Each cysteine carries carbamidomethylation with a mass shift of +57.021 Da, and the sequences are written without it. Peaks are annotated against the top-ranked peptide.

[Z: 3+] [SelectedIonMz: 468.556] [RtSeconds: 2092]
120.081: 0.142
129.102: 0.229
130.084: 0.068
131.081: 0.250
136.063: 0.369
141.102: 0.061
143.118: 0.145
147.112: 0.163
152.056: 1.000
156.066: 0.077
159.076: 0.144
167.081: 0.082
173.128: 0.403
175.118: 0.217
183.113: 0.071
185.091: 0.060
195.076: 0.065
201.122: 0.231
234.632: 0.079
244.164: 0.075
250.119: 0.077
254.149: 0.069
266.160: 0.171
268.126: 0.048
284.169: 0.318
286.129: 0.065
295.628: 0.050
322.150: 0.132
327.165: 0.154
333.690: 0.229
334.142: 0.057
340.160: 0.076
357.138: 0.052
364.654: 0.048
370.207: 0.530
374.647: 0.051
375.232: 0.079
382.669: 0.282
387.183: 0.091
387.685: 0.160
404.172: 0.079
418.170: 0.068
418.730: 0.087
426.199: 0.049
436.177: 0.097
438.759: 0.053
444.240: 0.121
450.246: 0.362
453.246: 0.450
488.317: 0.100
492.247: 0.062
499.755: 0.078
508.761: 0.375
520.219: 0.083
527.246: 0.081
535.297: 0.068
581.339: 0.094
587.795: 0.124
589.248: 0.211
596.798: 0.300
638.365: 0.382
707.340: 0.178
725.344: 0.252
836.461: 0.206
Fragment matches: y1 = 147.11, y2 = 284.17, y4^2 = 234.63, y5 = 581.34, y6 = 638.37, y7^2 = 370.21, y8 = 836.46, y8^2 = 418.73, b2 = 201.12, y1-H2O = 129.10, y1-NH3 = 130.08, y2-H2O = 266.16, y4-H2O = 450.25, y9-H3PO4^2 = 453.25, y12-H3PO4^2 = 596.80, b2-H2O = 183.11, b3-H2O = 254.15, b8-H3PO4 = 725.34, a2 = 173.13, a3 = 244.16, int(PSH) = 322.15
Ranking: {"ISAES[+79.9663]PTGLPSHK": 0.98}
PTMs: phosphorylation on S5; Formula: C57H95N16O23P; Monoisotopic mass: 1402.6494 Da; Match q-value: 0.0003; From protein: Synaptotagmin-like protein 4 (SYTL4, Q96C24)

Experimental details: The sample under study is from Homo sapiens. Conditions of this sample: material: cancer cell line. For digestion, trypsin was used. The spectra were recorded on Q Exactive Plus.